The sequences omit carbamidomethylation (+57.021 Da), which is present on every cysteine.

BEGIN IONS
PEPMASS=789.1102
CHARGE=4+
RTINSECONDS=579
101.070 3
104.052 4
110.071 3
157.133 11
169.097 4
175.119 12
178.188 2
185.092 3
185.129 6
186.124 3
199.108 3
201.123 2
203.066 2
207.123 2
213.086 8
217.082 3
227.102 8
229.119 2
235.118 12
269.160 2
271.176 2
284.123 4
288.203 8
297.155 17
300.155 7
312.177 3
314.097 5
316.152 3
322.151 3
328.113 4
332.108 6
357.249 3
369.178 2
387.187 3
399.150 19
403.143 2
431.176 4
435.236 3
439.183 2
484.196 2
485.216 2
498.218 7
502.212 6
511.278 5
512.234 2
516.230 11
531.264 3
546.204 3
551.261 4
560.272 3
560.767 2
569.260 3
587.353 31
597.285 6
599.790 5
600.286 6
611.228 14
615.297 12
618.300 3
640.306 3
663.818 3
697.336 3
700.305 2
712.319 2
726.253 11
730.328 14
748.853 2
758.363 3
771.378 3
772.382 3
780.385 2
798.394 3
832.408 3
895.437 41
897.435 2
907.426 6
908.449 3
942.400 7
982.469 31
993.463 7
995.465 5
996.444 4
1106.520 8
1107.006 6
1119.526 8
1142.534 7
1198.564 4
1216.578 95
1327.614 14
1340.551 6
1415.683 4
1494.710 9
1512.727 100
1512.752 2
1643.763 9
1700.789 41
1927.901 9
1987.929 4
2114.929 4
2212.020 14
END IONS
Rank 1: ALDSEVDPDPEGDLGMPAQPHSPTGEAQHR (prob. 99%)
Molecular formula: C131H201N39O50S; Precursor mass error: +0.4 ppm; Bond coverage: 22 of 29; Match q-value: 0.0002
Fragment assignments: 1512.73 is y14 | 1216.58 is y11 | 895.44 is y8 | 1700.79 is y16 | 982.47 is y9 | 399.15 is int DPEG | 297.16 is int PAQ | 2212.02 is y21 | 611.23 is int PDPEGD | 730.33 is b7 | 1327.61 is y12-NH3 | 235.12 is int PH | 615.30 is b6 | 175.12 is y1 | 516.23 is b5 | 157.13 is a2 | 1494.71 is y14-H2O | 1643.76 is y15 | 1106.52 is y21++ | 227.10 is int PE | 213.09 is int DP | 1119.53 is y10 | 942.40 is b9 | 993.46 is y19++ | 300.16 is b3 | 498.22 is b5-H2O | 185.13 is b2 | 597.29 is b6-H2O | 1340.55 is b13 | 600.29 is y11-NH3++ | 332.11 is int DSE | 511.28 is y4 | 599.79 is y11-H2O++ | 314.10 is int DSE-H2O | 1415.68 is y13 | 284.12 is int PEG | 1198.56 is y11-H2O | 431.18 is int DSEV | 169.10 is int PA | 104.05 is imm M | 551.26 is y10-H2O++ | 328.11 is int DPD | 663.82 is y12-H2O++ | 199.11 is int PT | 316.15 is int LDS | 217.08 is int SE | 322.15 is int PHS | 387.19 is b4 | 697.34 is y6 | 569.26 is int PEGDLG | 101.07 is imm Q | 618.30 is int PAQPHS | 798.39 is y7 | 312.18 is y2 | 185.09 is int SP | 110.07 is imm H | 531.26 is int PAQPH | 560.27 is y10++ | 207.12 is int PH-CO | 201.12 is int LD-CO | 369.18 is b4-H2O | 512.23 is int PEGDL | 203.07 is int DS | 712.32 is b7-H2O | 439.18 is int PDPE | 229.12 is int LD

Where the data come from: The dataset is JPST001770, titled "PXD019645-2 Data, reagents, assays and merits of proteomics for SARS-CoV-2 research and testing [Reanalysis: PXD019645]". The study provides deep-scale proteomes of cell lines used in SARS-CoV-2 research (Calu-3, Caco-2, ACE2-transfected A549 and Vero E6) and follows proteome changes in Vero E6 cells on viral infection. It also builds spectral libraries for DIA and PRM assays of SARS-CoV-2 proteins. Digestion enzyme: trypsin. The data come from Orbitrap Fusion Lumos.